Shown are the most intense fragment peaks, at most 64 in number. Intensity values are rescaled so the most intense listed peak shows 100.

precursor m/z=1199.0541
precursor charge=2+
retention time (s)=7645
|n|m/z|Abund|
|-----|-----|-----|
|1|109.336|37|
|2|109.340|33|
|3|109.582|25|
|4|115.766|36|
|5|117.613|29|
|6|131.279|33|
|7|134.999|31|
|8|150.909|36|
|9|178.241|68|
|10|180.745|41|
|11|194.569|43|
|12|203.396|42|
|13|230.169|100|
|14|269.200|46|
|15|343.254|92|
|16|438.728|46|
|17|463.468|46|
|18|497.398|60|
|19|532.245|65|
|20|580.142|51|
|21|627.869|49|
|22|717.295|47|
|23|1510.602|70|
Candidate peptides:
1) [+229.1629]-IPYHFPMEFTEEDNQDR, 60%
Assignments: 532.245 -> y4; 1510.602 -> y12; 343.254 -> b1; 230.169 -> tag ion

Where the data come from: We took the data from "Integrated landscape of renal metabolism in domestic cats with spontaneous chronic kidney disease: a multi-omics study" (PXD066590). Biological source: Felis catus. Sample conditions: material: kidney cortex. Protein cleavage by trypsin. Data were collected on Orbitrap Fusion Lumos.